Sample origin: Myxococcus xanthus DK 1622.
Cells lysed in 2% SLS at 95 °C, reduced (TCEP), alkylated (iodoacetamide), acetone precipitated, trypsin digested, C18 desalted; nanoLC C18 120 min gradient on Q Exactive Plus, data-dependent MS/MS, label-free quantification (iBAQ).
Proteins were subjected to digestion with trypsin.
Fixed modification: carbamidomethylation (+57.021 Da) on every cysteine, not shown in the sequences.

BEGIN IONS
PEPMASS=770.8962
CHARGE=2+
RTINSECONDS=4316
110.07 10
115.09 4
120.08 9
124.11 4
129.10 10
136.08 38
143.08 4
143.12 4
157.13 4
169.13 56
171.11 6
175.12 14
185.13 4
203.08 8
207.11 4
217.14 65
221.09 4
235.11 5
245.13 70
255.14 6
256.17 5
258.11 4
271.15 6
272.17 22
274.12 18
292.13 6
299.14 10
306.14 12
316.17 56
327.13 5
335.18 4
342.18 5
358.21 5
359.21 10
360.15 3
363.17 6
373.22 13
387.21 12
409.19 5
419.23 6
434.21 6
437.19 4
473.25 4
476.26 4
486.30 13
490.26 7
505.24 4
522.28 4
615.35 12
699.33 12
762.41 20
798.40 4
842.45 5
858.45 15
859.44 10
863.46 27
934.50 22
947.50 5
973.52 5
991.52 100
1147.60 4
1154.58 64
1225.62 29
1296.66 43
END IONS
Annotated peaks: AA-CO internal = 115.09 | imm. F = 120.08 | imm. Y = 136.08 | AA internal = 143.08 | y1 = 175.12 | MA internal = 203.08 | AY-CO internal = 207.11 | a2 = 217.14 | YG internal = 221.09 | AY internal = 235.11 | b2 = 245.13 | y2-NH3 = 255.14 | y2 = 272.17 | MAA internal = 274.12 | AYG internal = 292.13 | AAY internal = 306.14 | b3 = 316.17 | a4 = 359.21 | y3 = 373.22 | b4 = 387.21 | MAAY internal = 437.19 | y4 = 486.30 | y5 = 615.35 | y6 = 762.41 | y7 = 863.46 | y8 = 934.50 | y9-H2O = 973.52 | y9 = 991.52 | y10 = 1154.58 | y11 = 1225.62 | y12 = 1296.66
Leading candidate: LMAAYGATFELTPR
How sure: very strong, 99%
Elemental formula: C70H109N17O20S
Monoisotopic mass: 1539.7755 Da
Precursor error: +1.5 ppm
Bonds covered: 12 of 13
Measured neutral mass: 1539.778 Da
Order taken from the database: L1-M2